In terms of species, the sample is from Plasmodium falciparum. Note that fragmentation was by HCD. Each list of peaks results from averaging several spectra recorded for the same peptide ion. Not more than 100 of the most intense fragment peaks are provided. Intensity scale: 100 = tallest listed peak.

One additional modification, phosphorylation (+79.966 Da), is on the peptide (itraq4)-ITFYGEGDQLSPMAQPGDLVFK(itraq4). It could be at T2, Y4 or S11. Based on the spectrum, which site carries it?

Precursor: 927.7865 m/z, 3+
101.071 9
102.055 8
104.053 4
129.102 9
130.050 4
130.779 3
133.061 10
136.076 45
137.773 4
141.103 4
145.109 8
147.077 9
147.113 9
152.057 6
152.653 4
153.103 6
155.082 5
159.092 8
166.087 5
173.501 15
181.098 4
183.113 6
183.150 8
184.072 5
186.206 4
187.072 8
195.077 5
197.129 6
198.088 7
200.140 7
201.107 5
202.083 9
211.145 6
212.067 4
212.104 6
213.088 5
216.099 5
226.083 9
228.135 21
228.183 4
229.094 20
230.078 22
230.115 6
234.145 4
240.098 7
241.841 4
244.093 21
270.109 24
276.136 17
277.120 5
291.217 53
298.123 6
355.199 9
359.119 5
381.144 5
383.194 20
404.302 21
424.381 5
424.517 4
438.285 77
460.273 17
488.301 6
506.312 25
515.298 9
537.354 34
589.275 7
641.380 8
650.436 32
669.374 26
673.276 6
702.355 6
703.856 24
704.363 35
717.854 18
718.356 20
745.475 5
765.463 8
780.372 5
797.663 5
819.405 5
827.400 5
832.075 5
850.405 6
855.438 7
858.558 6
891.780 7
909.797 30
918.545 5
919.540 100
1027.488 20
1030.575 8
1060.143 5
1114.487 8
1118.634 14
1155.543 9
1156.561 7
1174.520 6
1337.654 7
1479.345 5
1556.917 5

Placement on S11 fits b4+ at 669.374, b8+ at 1027.488 and b9+ at 1155.543; placement on Y4 does not. Putting the modification on S11 matches b3+ at 506.312, b4+ at 669.374 and b8+ at 1027.488; putting it on T2 does not. S11 is the site: (itraq4)-ITFYGEGDQLS(ph)PMAQPGDLVFK(itraq4).

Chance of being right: 99%
Fragment ions: 101.071 is Q immonium, 102.055 is E immonium, 104.053 is M immonium, 136.076 is Y immonium, 145.109 is whole tag, 155.082 is internal-PG, 187.072 is internal-GE, 216.099 is internal-DQ-CO, 244.093 is internal-DQ, 270.109 is internal-PGD, 291.217 is y1+, 359.119 is internal-GEGD, 383.194 is internal-PGDL, 438.285 is y2+, 460.273 is y7++, 488.301 is b3-H2O+, 506.312 is b3+, 515.298 is y8-H2O++, 537.354 is y3+, 641.380 is a4+, 650.436 is y4+, 669.374 is b4+, 765.463 is y5+, 855.438 is b6+, 919.540 is y7+, 1027.488 is b8+, 1030.575 is y8-NH3+, 1118.634 is y9+, 1155.543 is b9+, 1156.561 is b9+ isotope, 1337.654 is b11-H3PO4+